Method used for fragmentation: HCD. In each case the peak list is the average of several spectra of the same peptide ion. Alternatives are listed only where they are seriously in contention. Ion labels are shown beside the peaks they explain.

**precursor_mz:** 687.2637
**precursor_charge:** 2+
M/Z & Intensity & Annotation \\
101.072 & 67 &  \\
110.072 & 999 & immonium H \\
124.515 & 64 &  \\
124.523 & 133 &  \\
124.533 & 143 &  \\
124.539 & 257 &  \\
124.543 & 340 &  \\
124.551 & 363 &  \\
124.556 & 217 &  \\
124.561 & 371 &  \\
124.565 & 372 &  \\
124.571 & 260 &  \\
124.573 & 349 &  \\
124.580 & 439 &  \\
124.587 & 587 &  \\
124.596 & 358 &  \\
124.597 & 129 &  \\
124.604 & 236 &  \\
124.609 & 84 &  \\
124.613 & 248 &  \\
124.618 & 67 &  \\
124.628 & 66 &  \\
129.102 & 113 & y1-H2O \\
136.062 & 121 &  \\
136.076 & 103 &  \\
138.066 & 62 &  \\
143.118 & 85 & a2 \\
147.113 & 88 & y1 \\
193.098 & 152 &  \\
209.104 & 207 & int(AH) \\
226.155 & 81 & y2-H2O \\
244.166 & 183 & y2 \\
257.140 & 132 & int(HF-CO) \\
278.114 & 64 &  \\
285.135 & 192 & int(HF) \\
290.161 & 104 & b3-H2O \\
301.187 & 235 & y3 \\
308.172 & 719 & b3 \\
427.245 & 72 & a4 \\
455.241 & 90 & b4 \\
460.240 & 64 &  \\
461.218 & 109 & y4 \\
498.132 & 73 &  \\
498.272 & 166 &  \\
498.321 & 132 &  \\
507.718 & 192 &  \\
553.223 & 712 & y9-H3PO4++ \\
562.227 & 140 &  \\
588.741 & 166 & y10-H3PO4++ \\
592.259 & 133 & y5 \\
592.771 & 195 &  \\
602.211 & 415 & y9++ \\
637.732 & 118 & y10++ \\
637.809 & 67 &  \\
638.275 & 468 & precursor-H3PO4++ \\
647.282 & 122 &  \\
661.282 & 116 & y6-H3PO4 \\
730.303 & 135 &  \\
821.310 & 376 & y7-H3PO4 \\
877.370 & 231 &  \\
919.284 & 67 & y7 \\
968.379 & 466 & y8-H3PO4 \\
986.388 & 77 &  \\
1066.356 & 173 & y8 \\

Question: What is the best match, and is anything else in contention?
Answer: VAHFC[Carbamidomethyl]S[Phospho]MC[Carbamidomethyl]GPK - secure

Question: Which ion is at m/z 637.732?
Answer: What appears at m/z 637.732 is y10++, namely the last 10 residues (AHFCSMCGPK), charge 2+.

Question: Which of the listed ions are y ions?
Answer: y1, y2, y3, y4, y5, y7, y8, y9 and y10.